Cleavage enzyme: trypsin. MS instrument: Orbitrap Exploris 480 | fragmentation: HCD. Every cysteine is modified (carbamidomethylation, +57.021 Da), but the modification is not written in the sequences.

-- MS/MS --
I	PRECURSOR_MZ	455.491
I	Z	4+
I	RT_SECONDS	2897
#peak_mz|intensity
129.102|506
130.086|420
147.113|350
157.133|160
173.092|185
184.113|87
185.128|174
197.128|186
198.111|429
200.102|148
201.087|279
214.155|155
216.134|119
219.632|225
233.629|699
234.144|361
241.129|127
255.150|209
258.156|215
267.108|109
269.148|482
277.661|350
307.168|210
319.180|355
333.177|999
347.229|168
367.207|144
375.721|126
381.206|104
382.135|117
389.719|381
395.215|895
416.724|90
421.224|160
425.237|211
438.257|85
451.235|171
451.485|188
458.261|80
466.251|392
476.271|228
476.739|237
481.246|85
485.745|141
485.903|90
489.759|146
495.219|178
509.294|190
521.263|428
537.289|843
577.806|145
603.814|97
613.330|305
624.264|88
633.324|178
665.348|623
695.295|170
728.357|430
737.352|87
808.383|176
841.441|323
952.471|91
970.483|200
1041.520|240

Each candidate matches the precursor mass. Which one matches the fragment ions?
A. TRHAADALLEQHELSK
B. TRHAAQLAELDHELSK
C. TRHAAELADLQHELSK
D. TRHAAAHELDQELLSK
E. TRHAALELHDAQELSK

Choice B (TRHAAQLAELDHELSK).

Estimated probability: 99%
What each peak is:
- y1, 147.11
- y2, 234.14
- y3, 347.23
- y4, 476.27
- y5, 613.33
- y5(2+), 307.17
- y6, 728.36
- y7, 841.44
- y7(2+), 421.22
- y8, 970.48
- y8(2+), 485.75
- y9, 1041.52
- y9(2+), 521.26
- y10(2+), 577.81
- b2, 258.16
- b3, 395.22
- b3(2+), 198.11
- b4, 466.25
- b4(2+), 233.63
- b5, 537.29
- b5(2+), 269.15
- b6, 665.35
- b6(2+), 333.18
- b7(2+), 389.72
- b8(2+), 425.24
- b9(2+), 489.76
- b11(2+), 603.81
- y1-18, 129.10
- y1-17, 130.09
- y2-18, 216.13
- y4-18, 458.26
- y8-18, 952.47
- y8-18(2+), 476.74
- y11-17(2+), 633.32
- b2-17, 241.13
- b7-17(2+), 381.21
- b8-17(2+), 416.72
- b9-17(2+), 481.25
- a4, 438.26
- a5, 509.29
- parent-17(4+), 451.24
- LA-28 internal, 157.13
- AE-28 internal, 173.09
- LA internal, 185.13
- AQ internal, 200.10
- AE internal, 201.09
- HE internal, 267.11
- DHE internal, 382.14
- ELDH internal, 495.22
- parent-17(4+) iso1, 451.49